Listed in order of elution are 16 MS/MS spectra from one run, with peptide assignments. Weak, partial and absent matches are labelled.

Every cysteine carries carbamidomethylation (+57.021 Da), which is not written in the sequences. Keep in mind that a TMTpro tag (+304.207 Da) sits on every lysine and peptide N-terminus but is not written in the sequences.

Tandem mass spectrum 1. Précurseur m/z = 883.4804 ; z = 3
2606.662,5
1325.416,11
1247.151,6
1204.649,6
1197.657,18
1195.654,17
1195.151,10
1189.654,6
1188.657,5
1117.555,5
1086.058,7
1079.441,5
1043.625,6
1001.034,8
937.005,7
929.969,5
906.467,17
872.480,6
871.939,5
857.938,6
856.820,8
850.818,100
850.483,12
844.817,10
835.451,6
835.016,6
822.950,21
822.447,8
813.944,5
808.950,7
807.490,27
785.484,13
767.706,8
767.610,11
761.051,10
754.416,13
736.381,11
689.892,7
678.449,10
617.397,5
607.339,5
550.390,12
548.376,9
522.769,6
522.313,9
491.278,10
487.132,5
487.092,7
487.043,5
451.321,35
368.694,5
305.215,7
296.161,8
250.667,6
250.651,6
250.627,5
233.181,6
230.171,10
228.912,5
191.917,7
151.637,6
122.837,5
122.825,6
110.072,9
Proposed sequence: KQSES(+79.97)VEEHVEQVK
Match probability: 50%
Next best: KQS(+79.97)ESVEEHVEQVK (prob. 45%)
Localization is not certain.
Measured neutral mass: 2647.419 Da
What each peak is for the leading candidate: 110.072 (immonium H), 305.215 (intact tag), 451.321 (y1), 522.313 (y6++), 550.390 (y2), 678.449 (y3), 689.892 (b7-H3PO4++), 754.416 (b8-H3PO4++), 807.490 (y4), 822.950 (b9-H3PO4++), 850.818 (parent-H3PO4+++), 871.939 (b9++), 872.480 (b10-H3PO4++), 937.005 (b11-H3PO4++), 1001.034 (b12-H3PO4++), 1043.625 (y6)

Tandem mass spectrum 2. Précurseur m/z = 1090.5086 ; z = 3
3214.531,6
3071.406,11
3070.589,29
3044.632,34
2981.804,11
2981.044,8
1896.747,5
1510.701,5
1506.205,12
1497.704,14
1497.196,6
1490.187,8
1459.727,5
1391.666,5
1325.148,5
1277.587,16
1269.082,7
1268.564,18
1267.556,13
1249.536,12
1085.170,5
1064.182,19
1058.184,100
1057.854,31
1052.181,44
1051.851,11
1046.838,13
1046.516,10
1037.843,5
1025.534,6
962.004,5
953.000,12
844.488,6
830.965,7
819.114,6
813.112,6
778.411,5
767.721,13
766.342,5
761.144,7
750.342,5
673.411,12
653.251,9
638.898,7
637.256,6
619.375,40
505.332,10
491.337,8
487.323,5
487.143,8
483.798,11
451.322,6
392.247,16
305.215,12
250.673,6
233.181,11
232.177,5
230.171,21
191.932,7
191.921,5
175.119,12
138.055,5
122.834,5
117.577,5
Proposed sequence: SLNPQKS(+79.97)GEEEDSGSAAQLGM(+15.99)CNR
Match probability: 90%
Next best: none
Mods: phosphorylation on S7 and oxidation on M21
Chemical formula: C116[13C]14H216N35[15N]4O52PS2
Measured neutral mass: 3268.504 Da
What each peak is: 175.119 (y1), 305.215 (intact tag), 392.247 (b1), 487.323 (b2-H2O), 505.332 (b2), 619.375 (b3), 638.898 (b6++), 653.251 (y5), 673.411 (b7-H3PO4++), 766.342 (y6), 830.965 (b10-H3PO4++), 844.488 (b5), 953.000 (b12-H3PO4++), 1057.854 (parent-H3PO4+++), 1058.184 (parent-H3PO4+++ isotope), 1249.536 (y12-H2O), 1267.556 (y12), 1268.564 (y12 isotope)

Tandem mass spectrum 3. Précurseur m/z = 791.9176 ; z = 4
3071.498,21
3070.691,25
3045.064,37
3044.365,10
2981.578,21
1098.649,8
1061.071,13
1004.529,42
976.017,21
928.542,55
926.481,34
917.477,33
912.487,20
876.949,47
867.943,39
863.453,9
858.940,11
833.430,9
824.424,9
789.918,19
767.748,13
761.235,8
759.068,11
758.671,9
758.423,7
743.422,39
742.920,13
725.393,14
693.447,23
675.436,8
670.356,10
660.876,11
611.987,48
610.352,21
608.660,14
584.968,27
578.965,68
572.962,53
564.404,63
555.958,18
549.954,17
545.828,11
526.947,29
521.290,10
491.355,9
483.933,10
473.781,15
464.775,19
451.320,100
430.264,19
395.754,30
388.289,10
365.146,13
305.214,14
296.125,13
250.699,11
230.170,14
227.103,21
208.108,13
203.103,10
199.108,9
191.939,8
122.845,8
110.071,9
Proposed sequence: TDKHETEESSVVGLSS(+79.97)PELK
Match probability: 98%
Next best: none
Mods: phosphorylation on S16
Chemical formula: C115[13C]21H226N27[15N]6O49P
Measured neutral mass: 3163.641 Da
What each peak is: 110.071 (immonium H), 199.108 (int(PE-CO)), 227.103 (int(PE)), 305.214 (intact tag), 395.754 (y4++), 430.264 (y5-H3PO4++), 451.320 (y1), 473.781 (y6-H3PO4++), 483.933 (b7+++), 521.290 (b2), 526.947 (b8+++), 545.828 (b4++), 555.958 (b9+++), 564.404 (y2), 584.968 (b10+++), 610.352 (b5++), 660.876 (b6++), 675.436 (y3-H2O), 693.447 (y3), 725.393 (b7++), 789.918 (b8++), 824.424 (b9-H2O++), 833.430 (b9++), 867.943 (b10-H2O++), 876.949 (b10++), 917.477 (b11-H2O++), 926.481 (b11++), 976.017 (b12++), 1004.529 (b13++), 1061.071 (b14++)

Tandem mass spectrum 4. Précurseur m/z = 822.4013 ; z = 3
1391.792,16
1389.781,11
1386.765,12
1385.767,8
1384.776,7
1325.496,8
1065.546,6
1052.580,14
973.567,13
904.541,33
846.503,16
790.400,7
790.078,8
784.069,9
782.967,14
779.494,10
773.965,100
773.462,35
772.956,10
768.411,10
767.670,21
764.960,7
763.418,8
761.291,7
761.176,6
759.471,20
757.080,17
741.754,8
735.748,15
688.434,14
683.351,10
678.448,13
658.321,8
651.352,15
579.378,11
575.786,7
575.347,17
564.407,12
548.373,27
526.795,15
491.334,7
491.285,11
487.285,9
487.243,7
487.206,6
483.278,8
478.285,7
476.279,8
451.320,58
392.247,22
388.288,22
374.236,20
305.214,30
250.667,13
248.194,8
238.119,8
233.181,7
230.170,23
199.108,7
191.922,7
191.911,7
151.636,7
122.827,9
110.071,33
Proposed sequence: GNVLASHS(+79.97)PM(+15.99)S(+79.97)PENIK
Match probability: 90%
Next best: GNVLAS(+79.97)HSPM(+15.99)S(+79.97)PENIK (prob. 10%)
Localization is not certain.
Mods: phosphorylation on S8, oxidation on M10 and phosphorylation on S11
Chemical formula: C87[13C]14H169N23[15N]4O37P2S
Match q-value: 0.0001
Measured neutral mass: 2464.182 Da
What each peak is for the leading candidate: 110.071 (immonium H), 305.214 (intact tag), 451.320 (y1), 476.279 (b2), 483.278 (b7-H2O++), 487.285 (y6-H3PO4++), 526.795 (b8-H3PO4++), 564.407 (y2), 575.347 (b3), 575.786 (b8++), 658.321 (y8++), 678.448 (y3), 688.434 (b4), 759.471 (b5), 846.503 (b6), 904.541 (y5), 973.567 (y6-H3PO4), 1052.580 (b8-H3PO4)

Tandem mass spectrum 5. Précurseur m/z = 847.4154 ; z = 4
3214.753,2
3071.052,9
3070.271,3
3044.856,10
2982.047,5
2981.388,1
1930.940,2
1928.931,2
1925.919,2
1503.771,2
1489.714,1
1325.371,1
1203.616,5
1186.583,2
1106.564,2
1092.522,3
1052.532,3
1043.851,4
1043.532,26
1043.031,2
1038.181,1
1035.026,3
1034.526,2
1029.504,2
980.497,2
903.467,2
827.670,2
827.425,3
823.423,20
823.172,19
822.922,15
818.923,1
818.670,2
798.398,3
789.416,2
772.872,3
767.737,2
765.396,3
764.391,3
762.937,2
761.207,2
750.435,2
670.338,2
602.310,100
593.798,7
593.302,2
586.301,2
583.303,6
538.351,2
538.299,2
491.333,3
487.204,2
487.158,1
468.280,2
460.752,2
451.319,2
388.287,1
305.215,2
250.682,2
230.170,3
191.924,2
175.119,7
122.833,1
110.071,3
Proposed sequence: YDSQLS(+79.97)SNEEKVDPGERPESYLR
Match probability: 65%
Next best: YDSQLSS(+79.97)NEEKVDPGERPESYLR (prob. 35%)
Localization is not certain.
Measured neutral mass: 3385.632 Da
What each peak is for the leading candidate: 175.119 (y1), 305.215 (intact tag), 460.752 (y7++), 468.280 (b1), 538.299 (y4), 583.303 (b2), 593.302 (y10-H2O++), 593.798 (y10-NH3++), 602.310 (y10++), 670.338 (b3), 764.391 (y6), 798.398 (b4), 822.922 (parent-H3PO4++++), 823.172 (parent-H3PO4++++ isotope), 823.423 (parent-H3PO4++++ 2nd isotope), 903.467 (y7-NH3), 980.497 (b6-H3PO4), 1043.532 (b13-H3PO4++), 1092.522 (b13++), 1106.564 (y9), 1186.583 (y10-NH3), 1203.616 (y10)

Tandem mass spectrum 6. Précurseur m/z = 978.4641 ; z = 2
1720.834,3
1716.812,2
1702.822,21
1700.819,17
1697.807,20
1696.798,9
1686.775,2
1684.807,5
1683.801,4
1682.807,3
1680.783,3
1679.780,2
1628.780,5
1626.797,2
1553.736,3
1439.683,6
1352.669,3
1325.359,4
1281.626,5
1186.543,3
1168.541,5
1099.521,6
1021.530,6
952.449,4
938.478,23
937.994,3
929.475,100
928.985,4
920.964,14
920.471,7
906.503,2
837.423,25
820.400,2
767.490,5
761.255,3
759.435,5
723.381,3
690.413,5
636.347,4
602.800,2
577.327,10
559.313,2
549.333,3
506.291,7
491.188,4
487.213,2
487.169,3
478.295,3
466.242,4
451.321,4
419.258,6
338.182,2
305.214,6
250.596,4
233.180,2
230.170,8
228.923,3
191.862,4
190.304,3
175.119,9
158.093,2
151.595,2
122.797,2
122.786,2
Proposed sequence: NSAIS(+79.97)FDNSGIQYR
Match probability: 99%
Next best: none
Mods: phosphorylation on S5
Chemical formula: C75[13C]7H128N21[15N]2O30P
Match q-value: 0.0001
Measured neutral mass: 1954.914 Da
What each peak is: 158.093 (y1-NH3), 175.119 (y1), 305.214 (intact tag), 338.182 (y2), 419.258 (b1), 466.242 (y3), 478.295 (a2), 506.291 (b2), 549.333 (a3), 559.313 (b3-H2O), 577.327 (b3), 636.347 (y5), 690.413 (b4), 723.381 (y6), 759.435 (b5-H3PO4), 820.400 (y7-NH3), 837.423 (y7), 906.503 (b6-H3PO4), 929.475 (parent-H3PO4++), 952.449 (y8), 1021.530 (b7-H3PO4), 1099.521 (y9), 1168.541 (y10-H3PO4), 1281.626 (y11-H3PO4), 1352.669 (y12-H3PO4), 1439.683 (y13-H3PO4)

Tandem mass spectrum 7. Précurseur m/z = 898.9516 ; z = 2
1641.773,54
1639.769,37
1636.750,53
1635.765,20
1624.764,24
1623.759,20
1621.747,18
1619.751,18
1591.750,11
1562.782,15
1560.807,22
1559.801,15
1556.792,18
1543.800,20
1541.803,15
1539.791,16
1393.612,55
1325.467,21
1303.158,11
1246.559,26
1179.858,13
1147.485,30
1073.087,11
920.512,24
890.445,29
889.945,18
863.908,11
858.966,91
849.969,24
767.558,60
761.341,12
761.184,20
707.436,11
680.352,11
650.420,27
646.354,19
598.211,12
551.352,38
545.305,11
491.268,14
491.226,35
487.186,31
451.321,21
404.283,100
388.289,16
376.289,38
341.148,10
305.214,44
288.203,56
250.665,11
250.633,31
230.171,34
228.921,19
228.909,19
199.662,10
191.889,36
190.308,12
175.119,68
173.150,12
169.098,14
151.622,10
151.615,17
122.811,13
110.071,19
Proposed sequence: VFVGY(+79.97)NSTGAELR
Match probability: 95%
Next best: none
Mods: phosphorylation on Y5
Chemical formula: C71[13C]7H123N18[15N]2O26P
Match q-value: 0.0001
Measured neutral mass: 1795.889 Da
What each peak is: 175.119 (y1), 288.203 (y2), 305.214 (intact tag), 376.289 (a1), 404.283 (b1), 545.305 (y5), 551.352 (b2), 646.354 (y6), 650.420 (b3), 707.436 (b4), 849.969 (parent-H3PO4++), 889.945 (parent-H2O++), 890.445 (parent-NH3++), 1147.485 (y10), 1246.559 (y11), 1393.612 (y12)

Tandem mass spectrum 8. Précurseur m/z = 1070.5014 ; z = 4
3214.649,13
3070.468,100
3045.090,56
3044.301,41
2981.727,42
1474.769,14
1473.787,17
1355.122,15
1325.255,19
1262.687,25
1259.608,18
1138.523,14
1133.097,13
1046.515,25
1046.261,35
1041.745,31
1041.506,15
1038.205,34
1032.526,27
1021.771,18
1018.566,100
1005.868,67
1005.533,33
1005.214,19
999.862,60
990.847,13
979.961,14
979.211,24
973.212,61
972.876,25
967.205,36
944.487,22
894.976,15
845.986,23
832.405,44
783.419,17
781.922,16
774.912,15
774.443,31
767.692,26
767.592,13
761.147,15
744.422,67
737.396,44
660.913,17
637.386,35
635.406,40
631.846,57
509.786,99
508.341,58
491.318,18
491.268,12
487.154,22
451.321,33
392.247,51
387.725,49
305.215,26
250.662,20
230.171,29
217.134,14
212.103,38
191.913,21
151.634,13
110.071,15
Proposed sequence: SPATT(+79.97)PDTTPART(+79.97)PTDESTPTSEPNPFPFHEGK
Match probability: 45%
Next best: SPAT(+79.97)TPDTTPART(+79.97)PTDESTPTSEPNPFPFHEGK (prob. 15%); SPATT(+79.97)PDTT(+79.97)PARTPTDESTPTSEPNPFPFHEGK (prob. 15%); SPAT(+79.97)TPDTT(+79.97)PARTPTDESTPTSEPNPFPFHEGK (prob. 5%)
Localization is not certain.
Measured neutral mass: 4277.976 Da
What each peak is for the leading candidate: 110.071 (immonium H), 305.215 (intact tag), 387.725 (y4++), 392.247 (b1), 451.321 (y1), 491.318 (y2-NH3), 508.341 (y2), 509.786 (y6++), 631.846 (y8++), 637.386 (y3), 737.396 (y10++), 744.422 (b5-H3PO4), 774.443 (y4), 832.405 (b13-H3PO4++), 944.487 (y14++), 1018.566 (y6), 1259.608 (y20++), 1262.687 (y8), 1473.787 (y10)

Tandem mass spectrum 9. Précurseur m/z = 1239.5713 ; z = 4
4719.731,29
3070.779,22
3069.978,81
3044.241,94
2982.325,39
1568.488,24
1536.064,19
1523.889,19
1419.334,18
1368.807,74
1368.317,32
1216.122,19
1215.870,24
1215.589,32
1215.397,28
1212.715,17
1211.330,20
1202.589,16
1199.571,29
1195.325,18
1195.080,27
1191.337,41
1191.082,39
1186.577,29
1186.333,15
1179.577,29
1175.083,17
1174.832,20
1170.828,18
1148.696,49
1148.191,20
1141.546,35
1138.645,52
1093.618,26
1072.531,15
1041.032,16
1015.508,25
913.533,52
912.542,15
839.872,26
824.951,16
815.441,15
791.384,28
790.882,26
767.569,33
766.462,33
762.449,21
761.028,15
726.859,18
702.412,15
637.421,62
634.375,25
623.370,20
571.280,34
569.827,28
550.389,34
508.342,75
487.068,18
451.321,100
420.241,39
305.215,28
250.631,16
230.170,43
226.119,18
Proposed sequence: DLKGPS(+79.97)SQEDESGGLEDS(+79.97)PDRGACSTPEM(+15.99)PQFESVK
Match probability: 30%
Next best: DLKGPSS(+79.97)QEDESGGLEDS(+79.97)PDRGACSTPEM(+15.99)PQFESVK (prob. 25%); DLKGPS(+79.97)SQEDES(+79.97)GGLEDSPDRGACSTPEM(+15.99)PQFESVK (prob. 10%); DLKGPS(+79.97)S(+79.97)QEDESGGLEDSPDRGACSTPEM(+15.99)PQFESVK (prob. 5%)
Localization is not certain.
Measured neutral mass: 4954.256 Da
What each peak is for the leading candidate: 305.215 (intact tag), 420.241 (b1), 451.321 (y1), 550.389 (y2), 569.827 (y7++), 637.421 (y3), 702.412 (b8-H3PO4++), 766.462 (y4), 913.533 (y5), 1072.531 (y16++), 1138.645 (y7)

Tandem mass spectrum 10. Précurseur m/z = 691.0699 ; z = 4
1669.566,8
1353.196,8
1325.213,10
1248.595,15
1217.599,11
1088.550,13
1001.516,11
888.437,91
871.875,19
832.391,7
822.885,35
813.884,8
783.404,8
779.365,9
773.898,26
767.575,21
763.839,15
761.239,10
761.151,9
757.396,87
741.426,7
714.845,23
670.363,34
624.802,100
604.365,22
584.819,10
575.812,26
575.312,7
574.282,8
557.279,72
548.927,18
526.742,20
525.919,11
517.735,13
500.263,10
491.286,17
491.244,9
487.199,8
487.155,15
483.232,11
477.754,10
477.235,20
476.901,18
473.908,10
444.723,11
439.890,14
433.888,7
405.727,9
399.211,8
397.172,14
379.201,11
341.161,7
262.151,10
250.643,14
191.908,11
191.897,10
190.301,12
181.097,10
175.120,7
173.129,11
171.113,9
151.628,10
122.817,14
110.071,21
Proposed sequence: GELHS(+79.97)GSLT(+79.97)PTESIMSLGTHSR
Match probability: 75%
Next best: GELHS(+79.97)GS(+79.97)LTPTESIMSLGTHSR (prob. 15%); GELHSGS(+79.97)LT(+79.97)PTESIMSLGTHSR (prob. 5%)
Localization is not certain.
Measured neutral mass: 2760.250 Da
What each peak is for the leading candidate: 110.071 (immonium H), 171.113 (int(LG)), 175.120 (y1), 262.151 (y2), 379.201 (y7++), 399.211 (y3), 405.727 (b5-H3PO4++), 444.723 (y8++), 477.754 (b7-H3PO4++), 483.232 (b6++), 491.286 (b2), 500.263 (y4), 517.735 (b7-H2O++), 526.742 (b7++), 557.279 (y5), 574.282 (b8-H2O++), 604.365 (b3), 624.802 (b9-H3PO4++), 670.363 (y6), 741.426 (b4), 757.396 (y7), 763.839 (b11-H2O++), 871.875 (b13-H2O++), 888.437 (y8), 1001.516 (y9), 1088.550 (y10), 1217.599 (y11), 1248.595 (b9-H3PO4)

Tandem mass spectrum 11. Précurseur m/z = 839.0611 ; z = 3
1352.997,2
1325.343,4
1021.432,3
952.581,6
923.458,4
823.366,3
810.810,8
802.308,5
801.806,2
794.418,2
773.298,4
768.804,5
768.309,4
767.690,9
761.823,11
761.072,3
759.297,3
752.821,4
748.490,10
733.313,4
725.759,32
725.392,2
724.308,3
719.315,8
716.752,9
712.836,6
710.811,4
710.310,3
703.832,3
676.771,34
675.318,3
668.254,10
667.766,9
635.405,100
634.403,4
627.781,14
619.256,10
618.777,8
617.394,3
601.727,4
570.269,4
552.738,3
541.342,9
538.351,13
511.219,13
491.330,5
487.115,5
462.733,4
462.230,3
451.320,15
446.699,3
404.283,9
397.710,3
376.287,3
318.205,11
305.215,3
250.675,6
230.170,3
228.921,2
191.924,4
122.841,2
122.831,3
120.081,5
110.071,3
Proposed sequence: VHS(+79.97)DS(+79.97)ETDDIGFIPSK
Match probability: 99%
Next best: none
Mods: phosphorylation on S3 and phosphorylation on S5
Chemical formula: C91[13C]14H167N21[15N]4O41P2
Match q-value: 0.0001
Measured neutral mass: 2514.161 Da
What each peak is: 110.071 (immonium H), 120.081 (immonium F), 305.215 (intact tag), 318.205 (y3++), 376.287 (a1), 404.283 (b1), 446.699 (b5-H3PO4++), 451.320 (y1), 511.219 (b6-H3PO4++), 538.351 (y2), 541.342 (b2), 601.727 (b7-H2O++), 617.394 (y3-H2O), 619.256 (b8-H3PO4++), 635.405 (y3), 676.771 (b9-H3PO4++), 716.752 (b9-H2O++), 725.392 (b4-H3PO4), 725.759 (b9++), 733.313 (b10-H3PO4++), 748.490 (y4), 761.823 (b11-H3PO4++), 773.298 (b10-H2O++), 801.806 (b11-H2O++), 810.810 (b11++), 823.366 (b4), 952.581 (y6), 1021.432 (b6-H3PO4)

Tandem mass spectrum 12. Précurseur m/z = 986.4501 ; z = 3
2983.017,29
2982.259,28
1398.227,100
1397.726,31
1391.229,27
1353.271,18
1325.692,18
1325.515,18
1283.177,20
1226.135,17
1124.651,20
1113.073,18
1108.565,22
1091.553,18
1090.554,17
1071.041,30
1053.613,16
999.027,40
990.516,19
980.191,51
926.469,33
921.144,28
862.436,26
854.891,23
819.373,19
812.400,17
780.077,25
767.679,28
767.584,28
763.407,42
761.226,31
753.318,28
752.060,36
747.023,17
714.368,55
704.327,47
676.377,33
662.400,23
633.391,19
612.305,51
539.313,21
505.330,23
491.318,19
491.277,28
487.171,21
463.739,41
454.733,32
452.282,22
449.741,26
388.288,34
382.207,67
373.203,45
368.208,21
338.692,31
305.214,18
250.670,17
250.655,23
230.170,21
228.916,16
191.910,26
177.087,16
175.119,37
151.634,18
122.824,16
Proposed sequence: FSHSYLS(+79.97)DS(+79.97)DTEAKLTETSA
Match probability: 95%
Next best: none
Mods: phosphorylation on S7 and phosphorylation on S9
Chemical formula: C109[13C]14H193N25[15N]4O50P2
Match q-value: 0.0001
Measured neutral mass: 2956.328 Da
What each peak is: 177.087 (y2), 305.214 (intact tag), 338.692 (b3++), 373.203 (b4-H2O++), 382.207 (b4++), 452.282 (b1), 454.733 (b5-H2O++), 463.739 (b5++), 539.313 (b2), 612.305 (b8-H3PO4++), 633.391 (int(EAK)), 676.377 (b3), 753.318 (b10-H3PO4++), 763.407 (b4), 926.469 (b5), 1053.613 (y7), 1108.565 (b7-H3PO4), 1124.651 (y8)

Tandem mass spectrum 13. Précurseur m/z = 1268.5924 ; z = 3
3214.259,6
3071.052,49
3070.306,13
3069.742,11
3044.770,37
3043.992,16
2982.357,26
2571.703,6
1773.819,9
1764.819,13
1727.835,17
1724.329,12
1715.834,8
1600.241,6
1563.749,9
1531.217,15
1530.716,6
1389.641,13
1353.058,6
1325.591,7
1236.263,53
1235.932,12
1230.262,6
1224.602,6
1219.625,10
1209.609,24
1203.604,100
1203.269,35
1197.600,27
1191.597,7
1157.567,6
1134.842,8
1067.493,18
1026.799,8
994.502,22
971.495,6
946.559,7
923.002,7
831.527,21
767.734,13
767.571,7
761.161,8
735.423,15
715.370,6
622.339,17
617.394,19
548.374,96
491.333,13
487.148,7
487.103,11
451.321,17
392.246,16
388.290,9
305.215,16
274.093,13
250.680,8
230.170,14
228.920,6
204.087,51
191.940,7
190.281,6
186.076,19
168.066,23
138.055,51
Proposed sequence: STELGSDYYELSDSRGS(+79.97)AQESLDTIS(+79.97)PK
Match probability: 60%
Next best: STELGSDYYELSDS(+79.97)RGSAQESLDTIS(+79.97)PK (prob. 20%); STELGSDYYELSDSRGSAQES(+79.97)LDTIS(+79.97)PK (prob. 10%)
Localization is not certain.
Measured neutral mass: 3802.755 Da
What each peak is for the leading candidate: 305.215 (intact tag), 392.246 (b1), 451.321 (y1), 548.374 (y2), 617.394 (y3-H3PO4), 622.339 (b3), 715.370 (y3), 735.423 (b4), 831.527 (y5-H3PO4), 946.559 (y6-H3PO4), 994.502 (b7), 1067.493 (b17-H3PO4++), 1157.567 (b8), 1235.932 (parent-H3PO4+++), 1764.819 (b13)

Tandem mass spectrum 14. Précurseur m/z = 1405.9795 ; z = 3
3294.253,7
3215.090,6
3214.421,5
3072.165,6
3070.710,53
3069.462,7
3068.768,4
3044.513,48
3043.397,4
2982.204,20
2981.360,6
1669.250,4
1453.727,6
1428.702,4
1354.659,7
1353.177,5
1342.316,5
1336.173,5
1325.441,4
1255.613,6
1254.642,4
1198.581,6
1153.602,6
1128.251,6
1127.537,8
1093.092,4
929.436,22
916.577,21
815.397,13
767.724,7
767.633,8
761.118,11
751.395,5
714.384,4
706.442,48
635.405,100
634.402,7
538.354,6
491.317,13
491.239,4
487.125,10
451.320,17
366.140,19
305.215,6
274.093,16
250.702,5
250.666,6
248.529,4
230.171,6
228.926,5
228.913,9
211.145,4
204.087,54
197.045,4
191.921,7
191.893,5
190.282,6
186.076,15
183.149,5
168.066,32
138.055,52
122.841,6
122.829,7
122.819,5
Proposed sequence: YM(+15.99)AENPTAGVVQEEEEDNLEYDS(+79.97)DGNPIAPSK
Match probability: 55%
Next best: YM(+15.99)AENPTAGVVQEEEEDNLEY(+79.97)DSDGNPIAPSK (prob. 35%)
Localization is not certain.
Measured neutral mass: 4214.917 Da
What each peak is for the leading candidate: 305.215 (intact tag), 451.320 (y1), 538.354 (y2), 635.405 (y3), 706.442 (y4), 751.395 (b4-CH4SO), 815.397 (b4), 916.577 (y6), 929.436 (b5), 1127.537 (b7), 1198.581 (b8), 1255.613 (b9), 1354.659 (b10), 1453.727 (b11)

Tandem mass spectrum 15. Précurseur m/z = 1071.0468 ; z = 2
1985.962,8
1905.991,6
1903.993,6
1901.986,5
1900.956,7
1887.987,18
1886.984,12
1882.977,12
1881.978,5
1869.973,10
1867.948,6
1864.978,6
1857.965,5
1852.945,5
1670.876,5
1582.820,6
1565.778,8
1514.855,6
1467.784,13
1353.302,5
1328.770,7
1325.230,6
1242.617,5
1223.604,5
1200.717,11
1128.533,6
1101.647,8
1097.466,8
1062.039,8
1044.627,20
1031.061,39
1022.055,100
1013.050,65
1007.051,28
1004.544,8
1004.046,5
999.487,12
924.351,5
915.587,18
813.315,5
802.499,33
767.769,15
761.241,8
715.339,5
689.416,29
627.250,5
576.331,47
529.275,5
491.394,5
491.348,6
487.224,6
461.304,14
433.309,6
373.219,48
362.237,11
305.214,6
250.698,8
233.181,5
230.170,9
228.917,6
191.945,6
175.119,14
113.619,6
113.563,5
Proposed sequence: GVDLLLEGVQGESS(+79.97)PTR
Match probability: 90%
Next best: GVDLLLEGVQGES(+79.97)SPTR (prob. 5%)
Localization is not certain.
Mods: phosphorylation on S14
Chemical formula: C82[13C]7H151N22[15N]2O34P
Measured neutral mass: 2140.079 Da
What each peak is for the leading candidate: 175.119 (y1), 305.214 (intact tag), 362.237 (b1), 373.219 (y3), 433.309 (a2), 461.304 (b2), 529.275 (y5-H3PO4), 576.331 (b3), 627.250 (y5), 689.416 (b4), 715.339 (y7-H3PO4), 802.499 (b5), 813.315 (y7), 915.587 (b6), 924.351 (y8-NH3), 999.487 (y10-H3PO4), 1022.055 (parent-H3PO4++), 1044.627 (b7), 1062.039 (parent-H2O++), 1097.466 (y10), 1101.647 (b8), 1128.533 (y11-H3PO4), 1200.717 (b9), 1328.770 (b10), 1467.784 (y14-H3PO4), 1582.820 (y15-H3PO4)

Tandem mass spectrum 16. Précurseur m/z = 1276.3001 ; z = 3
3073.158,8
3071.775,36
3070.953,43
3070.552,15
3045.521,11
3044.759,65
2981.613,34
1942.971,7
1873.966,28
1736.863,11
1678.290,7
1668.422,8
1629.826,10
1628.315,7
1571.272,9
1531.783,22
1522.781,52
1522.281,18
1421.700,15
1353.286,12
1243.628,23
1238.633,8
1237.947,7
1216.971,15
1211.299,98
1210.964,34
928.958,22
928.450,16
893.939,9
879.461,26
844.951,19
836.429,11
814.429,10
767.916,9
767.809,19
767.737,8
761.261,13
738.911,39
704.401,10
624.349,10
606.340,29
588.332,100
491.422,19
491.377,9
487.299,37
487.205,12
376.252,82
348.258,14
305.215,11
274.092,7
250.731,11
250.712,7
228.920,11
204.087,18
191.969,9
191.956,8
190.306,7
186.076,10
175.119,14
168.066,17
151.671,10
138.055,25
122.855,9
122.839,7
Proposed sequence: APDPEGLARPVS(+79.97)PDS(+79.97)PEIISELQQYADVAAAR
Match probability: 90%
Next best: none
Mods: phosphorylation on S12 and phosphorylation on S15
Chemical formula: C154[13C]7H259N41[15N]2O60P2
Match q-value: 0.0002
Measured neutral mass: 3825.878 Da
What each peak is: 175.119 (y1), 305.215 (intact tag), 348.258 (a1), 376.252 (b1), 487.299 (y5), 588.332 (b3), 606.340 (b9++), 624.349 (int(PEGLAR)), 704.401 (b11++), 738.911 (b12-H3PO4++), 814.429 (b5), 836.429 (y8), 844.951 (b14-H3PO4++), 893.939 (b14++), 928.450 (b15-H3PO4++), 928.958 (b15-H3PO4++ isotope), 1243.628 (parent-H3PO4+++), 1421.700 (y13), 1571.272 (y29-H3PO4++), 1873.966 (y17)

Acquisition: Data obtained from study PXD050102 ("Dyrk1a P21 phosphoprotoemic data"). The analysed material came from Mus musculus. Whole brains snap-frozen, trypsin-digested, fractionated by solid-phase extraction; phosphopeptides enriched by site-specific antibody immunoaffinity (protein A beads); LC-MS/MS on Orbitrap Fusion. The sample: material: whole brain; time: postnatal day 21; extract: phosphopeptide immunoaffinity enrichment. For digestion, trypsin was used. Instrument: Orbitrap Fusion (fragmentation by HCD).